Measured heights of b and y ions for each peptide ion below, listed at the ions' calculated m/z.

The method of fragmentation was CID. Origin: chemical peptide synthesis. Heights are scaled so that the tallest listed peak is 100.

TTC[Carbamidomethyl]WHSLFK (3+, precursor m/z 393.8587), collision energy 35
	977.466 : 1 [y7]
	886.388 : 1 [b7]
	817.436 : 1 [y6]
	686.271 : 1 [b5]
	631.356 : 1 [y5]
	549.213 : 1 [b4]
	539.761 : 45 [y8^2+]
	517.232 : 2 [b8^2+]
	494.297 : 5 [y4]
	489.237 : 100 [y7^2+]
	443.697 : 1 [b7^2+]
	409.221 : 5 [y6^2+]
	407.265 : 1 [y3]
	387.155 : 4 [b6^2+]
	343.639 : 1 [b5^2+]
	316.182 : 2 [y5^2+]
	294.181 : 1 [y2]
	204.136 : 2 [y3^2+]
	203.103 : 20 [b2]
	147.113 : 1 [y1]

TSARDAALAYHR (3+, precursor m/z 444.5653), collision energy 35
	1020.511 : 1 [b10]
	857.448 : 10 [b9]
	801.437 : 1 [y7]
	786.410 : 22 [b8]
	730.399 : 2 [y6]
	673.326 : 68 [b7]
	659.362 : 19 [y5]
	615.821 : 19 [y11^2+]
	602.289 : 8 [b6]
	579.289 : 8 [b11^2+]
	572.305 : 29 [y10^2+]
	546.278 : 100 [y4]
	536.786 : 2 [y9^2+]
	531.252 : 7 [b5]
	510.759 : 2 [b10^2+]
	475.241 : 75 [y3]
	429.227 : 15 [b9^2+]
	416.225 : 4 [b4]
	401.222 : 10 [y7^2+]
	393.709 : 21 [b8^2+]
	365.703 : 6 [y6^2+]
	337.167 : 8 [b7^2+]
	330.185 : 32 [y5^2+]
	312.178 : 24 [y2]
	301.648 : 2 [b6^2+]
	273.643 : 25 [y4^2+]
	266.130 : 9 [b5^2+]
	238.124 : 28 [y3^2+]
	189.087 : 3 [b2]
	175.119 : 6 [y1]
	156.593 : 4 [y2^2+]

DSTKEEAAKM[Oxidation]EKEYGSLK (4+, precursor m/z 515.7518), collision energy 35
	1236.541 : 1 [b11]
	1228.624 : 1 [y10]
	1100.529 : 1 [y9]
	960.463 : 2 [b9]
	953.494 : 2 [y8]
	900.901 : 14 [b16^2+]
	878.943 : 1 [y15^2+]
	857.385 : 5 [b15^2+]
	832.368 : 10 [b8]
	824.451 : 3 [y7]
	814.895 : 35 [y14^2+]
	761.331 : 13 [b7]
	750.374 : 12 [y13^2+]
	696.356 : 32 [y6]
	690.294 : 31 [b6]
	685.853 : 24 [y12^2+]
	682.822 : 34 [b12^2+]
	650.334 : 58 [y11^2+]
	648.991 : 33 [y17^3+]
	638.631 : 41 [b17^3+]
	619.980 : 75 [y16^3+]
	618.774 : 28 [b11^2+]
	614.816 : 39 [y10^2+]
	600.937 : 25 [b16^3+]
	586.298 : 34 [y15^3+]
	571.926 : 1 [b15^3+]
	567.314 : 62 [y5]
	561.251 : 19 [b5]
	552.919 : 12 [b14^3+]
	550.768 : 18 [y9^2+]
	543.599 : 22 [y14^3+]
	498.564 : 41 [b13^3+]
	480.735 : 15 [b9^2+]
	477.251 : 26 [y8^2+]
	457.571 : 100 [y12^3+]
	455.550 : 4 [b12^3+]
	433.892 : 17 [y11^3+]
	432.209 : 6 [b4]
	416.688 : 5 [b8^2+]
	412.852 : 6 [b11^3+]
	412.729 : 6 [y7^2+]
	410.213 : 9 [y10^3+]
	404.250 : 32 [y4]
	381.169 : 6 [b7^2+]
	367.515 : 4 [y9^3+]
	348.682 : 3 [y6^2+]
	347.229 : 3 [y3]
	345.651 : 2 [b6^2+]
	320.826 : 1 [b9^3+]
	318.503 : 1 [y8^3+]
	304.114 : 2 [b3]
	284.160 : 3 [y5^2+]
	281.129 : 1 [b5^2+]
	275.489 : 9 [y7^3+]
	260.197 : 9 [y2]
	203.066 : 7 [b2]
	174.118 : 1 [y3^2+]
	147.113 : 2 [y1]

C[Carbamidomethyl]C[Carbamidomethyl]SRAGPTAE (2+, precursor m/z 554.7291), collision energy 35
	961.398 : 11 [b9]
	948.420 : 2 [y9]
	890.361 : 24 [b8]
	789.313 : 17 [b7]
	788.390 : 44 [y8]
	701.358 : 9 [y7]
	692.260 : 33 [b6]
	635.239 : 22 [b5]
	564.202 : 13 [b4]
	481.203 : 100 [b9^2+]
	474.219 : 23 [y5]
	445.684 : 48 [b8^2+]
	417.198 : 34 [y4]
	408.101 : 7 [b3]
	395.160 : 3 [b7^2+]
	394.698 : 1 [y8^2+]
	351.182 : 1 [y7^2+]
	346.634 : 1 [b6^2+]
	321.069 : 15 [b2]
	320.145 : 1 [y3]
	318.123 : 1 [b5^2+]
	219.098 : 11 [y2]

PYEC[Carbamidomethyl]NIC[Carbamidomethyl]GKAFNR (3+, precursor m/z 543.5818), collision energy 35
	1239.572 : 1 [y10]
	1122.471 : 1 [b9]
	1079.542 : 1 [y9]
	965.499 : 1 [y8]
	937.354 : 1 [b7]
	852.414 : 9 [y7]
	777.324 : 4 [b6]
	766.343 : 66 [y12^2+]
	727.813 : 2 [b12^2+]
	692.384 : 12 [y6]
	684.811 : 100 [y11^2+]
	670.792 : 1 [b11^2+]
	664.240 : 5 [b5]
	635.362 : 3 [y5]
	620.290 : 30 [y10^2+]
	597.258 : 1 [b10^2+]
	561.739 : 1 [b9^2+]
	550.197 : 2 [b4]
	507.267 : 20 [y4]
	483.253 : 4 [y8^2+]
	436.230 : 6 [y3]
	426.711 : 6 [y7^2+]
	390.166 : 5 [b3]
	346.696 : 4 [y6^2+]
	318.185 : 1 [y5^2+]
	289.162 : 4 [y2]
	261.123 : 10 [b2]
	254.137 : 3 [y4^2+]
	175.119 : 12 [y1]

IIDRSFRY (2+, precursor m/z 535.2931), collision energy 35
	956.495 : 1 [y7]
	888.505 : 4 [b7]
	843.411 : 2 [y6]
	732.404 : 11 [b6]
	728.384 : 1 [y5]
	585.336 : 4 [b5]
	572.283 : 17 [y4]
	498.303 : 14 [b4]
	485.251 : 6 [y3]
	478.751 : 6 [y7^2+]
	444.756 : 43 [b7^2+]
	364.696 : 100 [y5^2+]
	342.202 : 2 [b3]
	338.182 : 3 [y2]
	293.171 : 2 [b5^2+]
	286.645 : 1 [y4^2+]
	249.655 : 2 [b4^2+]
	227.175 : 6 [b2]
	182.081 : 9 [y1]

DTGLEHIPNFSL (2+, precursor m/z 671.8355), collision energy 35
	1227.637 : 1 [y11]
	1211.569 : 2 [b11]
	1126.589 : 3 [y10]
	1124.537 : 22 [b10]
	1069.568 : 1 [y9]
	977.469 : 11 [b9]
	956.484 : 7 [y8]
	863.426 : 4 [b8]
	827.441 : 6 [y7]
	766.373 : 35 [b7]
	690.382 : 4 [y6]
	653.289 : 83 [b6]
	614.322 : 31 [y11^2+]
	606.288 : 100 [b11^2+]
	577.298 : 28 [y5]
	562.772 : 22 [b10^2+]
	535.287 : 4 [y9^2+]
	516.230 : 5 [b5]
	489.238 : 6 [b9^2+]
	480.245 : 3 [y4]
	478.745 : 3 [y8^2+]
	432.217 : 2 [b8^2+]
	414.224 : 1 [y7^2+]
	387.187 : 3 [b4]
	366.202 : 4 [y3]
	327.148 : 2 [b6^2+]
	274.103 : 1 [b3]
	219.134 : 5 [y2]
	217.082 : 1 [b2]

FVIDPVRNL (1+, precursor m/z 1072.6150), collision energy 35
	941.520 : 3 [b8]
	925.547 : 1 [y8]
	827.477 : 4 [b7]
	826.478 : 1 [y7]
	713.394 : 1 [y6]
	671.376 : 1 [b6]
	598.367 : 100 [y5]
	572.308 : 1 [b5]
	501.314 : 1 [y4]
	475.255 : 1 [b4]
	402.246 : 1 [y3]
	360.228 : 1 [b3]

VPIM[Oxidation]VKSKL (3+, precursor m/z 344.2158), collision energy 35
	771.443 : 1 [b7]
	721.428 : 1 [y6]
	684.411 : 1 [b6]
	574.392 : 1 [y5]
	556.316 : 1 [b5]
	475.324 : 1 [y4]
	466.286 : 100 [y8^2+]
	450.273 : 1 [b8^2+]
	417.760 : 12 [y7^2+]
	386.225 : 1 [b7^2+]
	361.217 : 1 [y6^2+]
	347.229 : 1 [y3]
	310.213 : 1 [b3]
	287.700 : 1 [y5^2+]
	260.197 : 1 [y2]
	238.166 : 1 [y4^2+]
	197.128 : 1 [b2]
	174.118 : 1 [y3^2+]
	132.102 : 1 [y1]